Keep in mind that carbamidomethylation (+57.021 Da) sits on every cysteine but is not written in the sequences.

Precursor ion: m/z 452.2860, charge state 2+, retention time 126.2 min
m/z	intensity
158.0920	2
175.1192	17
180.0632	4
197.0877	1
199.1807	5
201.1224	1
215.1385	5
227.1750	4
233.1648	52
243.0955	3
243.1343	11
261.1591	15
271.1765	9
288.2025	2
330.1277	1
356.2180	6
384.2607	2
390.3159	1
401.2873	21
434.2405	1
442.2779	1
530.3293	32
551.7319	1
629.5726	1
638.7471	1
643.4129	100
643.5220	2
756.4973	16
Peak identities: 643.4129 (y5) | 233.1648 (a2) | 530.3293 (y4) | 401.2873 (y3) | 175.1192 (y1) | 756.4973 (y6) | 261.1591 (b2) | 243.1343 (int. LE) | 271.1765 (y2-NH3) | 356.2180 (int. LLE) | 199.1807 (int. LL-CO) | 215.1385 (int. LE-CO) | 227.1750 (int. LL) | 158.0920 (y1-NH3) | 288.2025 (y2) | 384.2607 (y3-NH3)
Sequence: FLLEILR
Confidence in the match: probable, 95%
Mods: none
Chemical formula: C44H74N10O10
Monoisotopic mass: 902.5589 Da
Error: -1.6 ppm
Matched intensity: 94%
Observed mass: 902.557 Da
Order taken from the database: none

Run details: Recorded for this sample: organism: Bdellovibrio bacteriovorus; material: cells; extract: whole cell extract; method: Q Exactive, HCD, 120 min gradient. Digest: trypsin. Spectra were acquired by HCD fragmentation.